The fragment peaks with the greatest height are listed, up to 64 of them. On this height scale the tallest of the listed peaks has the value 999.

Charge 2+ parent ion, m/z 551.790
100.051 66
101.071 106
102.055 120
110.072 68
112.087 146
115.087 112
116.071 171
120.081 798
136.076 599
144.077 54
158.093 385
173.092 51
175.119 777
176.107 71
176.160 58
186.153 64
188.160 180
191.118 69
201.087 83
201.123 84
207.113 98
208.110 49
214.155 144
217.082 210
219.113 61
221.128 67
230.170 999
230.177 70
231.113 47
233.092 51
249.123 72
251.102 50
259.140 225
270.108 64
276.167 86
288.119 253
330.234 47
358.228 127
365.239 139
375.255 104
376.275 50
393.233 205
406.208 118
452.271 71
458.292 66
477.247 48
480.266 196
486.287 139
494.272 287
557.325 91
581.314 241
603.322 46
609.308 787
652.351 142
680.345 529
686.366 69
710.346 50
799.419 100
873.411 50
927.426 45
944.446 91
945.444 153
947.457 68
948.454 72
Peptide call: (tmt)-YSEAFTR
How sure: 99%
Could also be: -
Modifications: a TMT 6/10/11-plex tag on the N-terminus
Molecular formula: C47[13C]4H76N11[15N]O15
Monoisotopic mass: 1101.5658 Da
Intensity explained: 74%
Bond coverage: 6 of 6
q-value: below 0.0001
Neutral mass: 1101.565 Da
Stretches of unproven order: none
Explained peaks: 102.055 = E immonium | 112.087 = R-17 immonium | 120.081 = F immonium | 136.076 = Y immonium | 158.093 = y1-17 | 173.092 = internal EA-28 | 175.119 = y1 | 191.118 = internal AF-28 | 201.087 = internal EA | 217.082 = internal SE | 219.113 = internal AF | 221.128 = internal FT-28 | 230.170 = tag ion | 231.113 = internal FT-18 | 249.123 = internal FT | 259.140 = y2-17 | 270.108 = internal SEA-18 | 276.167 = y2 | 288.119 = internal SEA | 365.239 = a1 | 393.233 = b1 | 406.208 = y3-17 | 452.271 = a2 | 477.247 = y4-17 | 480.266 = b2 | 494.272 = y4 | 581.314 = a3 | 609.308 = b3 | 652.351 = a4 | 680.345 = b4 | 710.346 = y6

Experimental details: Organism(s): Drosophila melanogaster. Experimental condition: material: whole embryos; time: 3-5 h after egg laying (post-MZT); extract: iPOND streptavidin pull-down of EdU-labelled nascent chromatin; multiplexed conditions: EdU pulse and thymidine chase replicates. Proteolysis was carried out with trypsin. Fragmentation technique: HCD.